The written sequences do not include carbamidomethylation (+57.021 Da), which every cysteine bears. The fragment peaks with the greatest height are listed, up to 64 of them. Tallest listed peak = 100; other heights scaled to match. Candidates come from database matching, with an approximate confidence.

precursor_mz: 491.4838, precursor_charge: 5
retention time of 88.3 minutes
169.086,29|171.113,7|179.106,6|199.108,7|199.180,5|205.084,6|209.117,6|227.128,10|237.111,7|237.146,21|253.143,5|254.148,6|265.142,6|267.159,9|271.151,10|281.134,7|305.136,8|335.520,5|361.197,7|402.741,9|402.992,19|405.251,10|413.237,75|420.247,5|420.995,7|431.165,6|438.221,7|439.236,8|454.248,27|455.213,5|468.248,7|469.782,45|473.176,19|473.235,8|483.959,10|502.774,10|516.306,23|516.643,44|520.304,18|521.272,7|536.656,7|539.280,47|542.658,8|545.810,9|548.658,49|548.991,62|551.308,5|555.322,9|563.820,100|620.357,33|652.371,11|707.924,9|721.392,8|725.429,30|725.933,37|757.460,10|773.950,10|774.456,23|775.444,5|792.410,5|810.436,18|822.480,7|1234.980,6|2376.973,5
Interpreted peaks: [(171.113, "a2"), (199.108, "b2"), (271.151, "internal GGR"), (405.251, "internal PPPL"), (413.237, "y8^2+"), (468.248, "b5"), (469.782, "y9^2+"), (483.959, "y14^3+"), (516.306, "y15^3+"), (520.304, "y10^2+"), (521.272, "b6-18"), (539.280, "b6"), (548.658, "y16^3+"), (548.991, "y16^3+ isotope"), (555.322, "y5"), (563.820, "y11^2+"), (620.357, "y12^2+"), (652.371, "b7"), (721.392, "b8-18"), (725.429, "y14^2+"), (725.933, "y14^2+ isotope"), (773.950, "y15^2+"), (792.410, "b9-18"), (810.436, "b9"), (822.480, "y16^2+")]
Candidate: TPPTAALSAPPPLISTLGGRPVSPR - 99%
Chemical formula: C110H185N31O32
Calculated mass: 2452.3802 Da
Error: +1.0 ppm
Explained intensity: 61%
Bond coverage: 13 of 24
From protein: Autism susceptibility gene 2 protein (AUTS2, Q8WXX7)
Species: Homo sapiens
Observed mass: 2452.383 Da

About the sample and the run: The sample is from Homo sapiens. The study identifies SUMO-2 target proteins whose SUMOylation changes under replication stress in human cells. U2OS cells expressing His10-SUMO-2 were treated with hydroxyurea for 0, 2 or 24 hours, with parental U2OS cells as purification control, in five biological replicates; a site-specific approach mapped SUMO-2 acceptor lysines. Experimental condition: strain: U2OS; extract: His10-SUMO-2 conjugate purification (denaturing). Digestion enzyme: trypsin. Fragmentation mode: HCD.